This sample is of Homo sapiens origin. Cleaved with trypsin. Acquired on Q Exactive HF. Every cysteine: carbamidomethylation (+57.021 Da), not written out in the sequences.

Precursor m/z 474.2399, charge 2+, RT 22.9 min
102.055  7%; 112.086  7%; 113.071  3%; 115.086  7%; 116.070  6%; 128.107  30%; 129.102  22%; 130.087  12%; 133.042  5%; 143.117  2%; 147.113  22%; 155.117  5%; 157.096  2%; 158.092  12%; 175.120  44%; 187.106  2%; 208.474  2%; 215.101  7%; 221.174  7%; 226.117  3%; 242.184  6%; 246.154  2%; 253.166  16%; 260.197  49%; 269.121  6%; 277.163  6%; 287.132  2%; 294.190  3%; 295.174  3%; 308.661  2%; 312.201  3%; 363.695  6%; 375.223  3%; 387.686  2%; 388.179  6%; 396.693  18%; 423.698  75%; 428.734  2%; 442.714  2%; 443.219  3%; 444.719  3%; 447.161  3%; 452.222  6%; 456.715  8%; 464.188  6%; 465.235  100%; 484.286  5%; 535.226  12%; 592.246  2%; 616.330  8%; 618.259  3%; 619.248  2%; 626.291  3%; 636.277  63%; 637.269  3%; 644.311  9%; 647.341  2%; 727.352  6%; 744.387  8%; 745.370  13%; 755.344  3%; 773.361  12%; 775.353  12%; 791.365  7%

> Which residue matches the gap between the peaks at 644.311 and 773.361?
gap=129.050; residue=glutamate (E); residue mass=129.043

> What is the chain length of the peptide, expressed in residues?
A total of 7 residues.

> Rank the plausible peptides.
  [Acetyl]-LRTACER: 85%
  anything else: 15%

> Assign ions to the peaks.
- 175.120: y1
- 464.188: y3
- 535.226: y4
- 636.277: y5
- 396.693: y6²⁺
- 312.201: b2
- 484.286: b4
- 644.311: b5
- 773.361: b6
- 158.092: y1-NH3
- 287.132: y2-NH3
- 447.161: y3-NH3
- 618.259: y5-H2O
- 619.248: y5-NH3
- 775.353: y6-NH3
- 387.686: y6-H2O²⁺
- 388.179: y6-NH3²⁺
- 294.190: b2-H2O
- 295.174: b2-NH3
- 755.344: b6-H2O
- 128.107: a1
- 465.235: precursor-H2O²⁺
- 102.055: imm. E
- 112.086: imm. R-NH3
- 133.042: imm. C(cam)